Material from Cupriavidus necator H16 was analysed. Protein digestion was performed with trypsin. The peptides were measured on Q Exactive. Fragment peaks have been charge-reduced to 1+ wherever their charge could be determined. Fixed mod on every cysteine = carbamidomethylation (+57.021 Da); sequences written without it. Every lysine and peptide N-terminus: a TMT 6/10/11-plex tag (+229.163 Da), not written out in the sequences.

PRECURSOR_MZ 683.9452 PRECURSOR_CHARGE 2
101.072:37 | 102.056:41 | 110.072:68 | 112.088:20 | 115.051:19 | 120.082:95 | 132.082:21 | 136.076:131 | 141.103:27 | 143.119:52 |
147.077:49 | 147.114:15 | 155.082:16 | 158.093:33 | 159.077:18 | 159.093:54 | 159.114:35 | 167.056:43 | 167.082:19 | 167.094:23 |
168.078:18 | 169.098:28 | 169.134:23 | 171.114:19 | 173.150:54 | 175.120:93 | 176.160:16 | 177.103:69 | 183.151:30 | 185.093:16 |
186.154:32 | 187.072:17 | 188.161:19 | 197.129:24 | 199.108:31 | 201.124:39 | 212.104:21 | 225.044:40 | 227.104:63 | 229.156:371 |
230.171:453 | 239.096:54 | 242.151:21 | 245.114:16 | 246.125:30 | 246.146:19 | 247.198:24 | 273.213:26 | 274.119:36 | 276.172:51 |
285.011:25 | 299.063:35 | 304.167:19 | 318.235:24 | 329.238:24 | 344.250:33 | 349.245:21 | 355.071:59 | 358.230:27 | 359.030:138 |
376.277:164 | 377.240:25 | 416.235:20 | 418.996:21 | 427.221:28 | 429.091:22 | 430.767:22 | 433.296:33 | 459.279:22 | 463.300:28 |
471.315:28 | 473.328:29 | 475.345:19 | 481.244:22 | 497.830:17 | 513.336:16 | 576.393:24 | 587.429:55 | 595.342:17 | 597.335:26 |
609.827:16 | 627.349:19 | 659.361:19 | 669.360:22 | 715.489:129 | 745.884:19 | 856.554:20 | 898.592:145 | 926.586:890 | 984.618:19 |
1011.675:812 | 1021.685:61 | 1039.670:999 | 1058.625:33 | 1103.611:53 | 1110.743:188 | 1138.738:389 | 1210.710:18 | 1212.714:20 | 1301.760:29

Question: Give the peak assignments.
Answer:
229.16,y2 +PL
587.43,b1 +K
715.49,b2 +Q
926.59,b4 +PN
1039.67,b5 +L
1138.74,b6 +V
898.59,a4
1011.68,a5
1110.74,a6
101.07,immonium Q
230.17,tag ion

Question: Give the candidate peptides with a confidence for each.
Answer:
1. KQPNLVPL, 0.85

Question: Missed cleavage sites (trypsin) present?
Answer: 1, on the C-terminal side of K1.

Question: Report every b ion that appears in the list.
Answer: b1, b2, b4, b5 and b6.

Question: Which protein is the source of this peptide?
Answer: Anthranilate phosphoribosyltransferase (trpD2, Q0KER4), residues 119 to 126; it is shared, with other genes numbering 1.

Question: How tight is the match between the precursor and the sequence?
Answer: Compared with the calculated m/z (683.9448), the error amounts to +0.6 ppm.